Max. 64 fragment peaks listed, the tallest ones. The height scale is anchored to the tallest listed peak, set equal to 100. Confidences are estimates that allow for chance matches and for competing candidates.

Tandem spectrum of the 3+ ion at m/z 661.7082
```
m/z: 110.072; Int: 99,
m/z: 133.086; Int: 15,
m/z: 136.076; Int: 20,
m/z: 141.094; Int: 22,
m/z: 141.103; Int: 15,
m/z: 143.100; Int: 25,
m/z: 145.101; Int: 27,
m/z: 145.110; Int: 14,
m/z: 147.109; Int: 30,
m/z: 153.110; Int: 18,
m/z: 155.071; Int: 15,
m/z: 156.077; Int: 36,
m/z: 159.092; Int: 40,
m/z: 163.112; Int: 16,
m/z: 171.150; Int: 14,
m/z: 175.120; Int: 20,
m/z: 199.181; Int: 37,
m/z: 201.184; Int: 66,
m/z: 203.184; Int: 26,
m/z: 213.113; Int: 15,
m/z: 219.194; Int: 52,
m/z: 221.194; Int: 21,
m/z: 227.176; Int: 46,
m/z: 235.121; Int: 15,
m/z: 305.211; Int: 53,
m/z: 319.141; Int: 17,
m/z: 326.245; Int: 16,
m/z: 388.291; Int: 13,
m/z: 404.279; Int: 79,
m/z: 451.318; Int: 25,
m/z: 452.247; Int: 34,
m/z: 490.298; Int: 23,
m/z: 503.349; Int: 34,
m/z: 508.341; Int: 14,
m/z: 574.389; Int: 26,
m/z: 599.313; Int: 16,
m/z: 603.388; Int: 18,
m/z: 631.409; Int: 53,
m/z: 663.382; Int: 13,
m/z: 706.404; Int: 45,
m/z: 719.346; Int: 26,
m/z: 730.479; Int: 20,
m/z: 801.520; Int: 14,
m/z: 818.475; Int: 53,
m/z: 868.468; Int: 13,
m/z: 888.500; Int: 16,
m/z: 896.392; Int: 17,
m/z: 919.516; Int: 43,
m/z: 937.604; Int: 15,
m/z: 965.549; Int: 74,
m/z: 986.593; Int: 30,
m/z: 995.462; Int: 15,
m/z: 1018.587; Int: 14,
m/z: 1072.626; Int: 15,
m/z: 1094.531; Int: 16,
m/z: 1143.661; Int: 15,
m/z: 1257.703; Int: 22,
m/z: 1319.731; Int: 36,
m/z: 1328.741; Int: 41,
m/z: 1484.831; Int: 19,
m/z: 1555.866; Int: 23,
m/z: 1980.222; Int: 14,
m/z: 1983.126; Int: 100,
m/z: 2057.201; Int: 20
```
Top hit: K[iTRAQ8plex]GTDVNVFNTILTTR - strong, 95%
Formula: C80[13C]7H147N24[15N]O27
Theoretical neutral mass: 1982.1103 Da
Share of listed intensity explained: 24%
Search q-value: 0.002
Source protein: Annexin A1 (ANXA1, P04083)
Residues: 214-228
Observed mass: 1982.103 Da
Stretches of unproven order: K1-D4, V5-N6, N9-T10, L12-T14
Labelled peaks:
175.12,y1+
490.30,y4+
603.39,y5+
818.48,y7+
965.55,y8+
706.40,b4+
919.52,b6+
1018.59,b7+
1983.13,prec+
305.21,tag ion

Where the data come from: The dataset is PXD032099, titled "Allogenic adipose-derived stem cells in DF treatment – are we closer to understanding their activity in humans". The material is from Homo sapiens. Recorded for this sample: material: wound scraping; clinical group: neuropathic diabetic foot ulcer. The proteins underwent trypsin digestion. Acquired on Q Exactive. Fragment peaks have been charge-reduced to 1+ wherever their charge could be determined.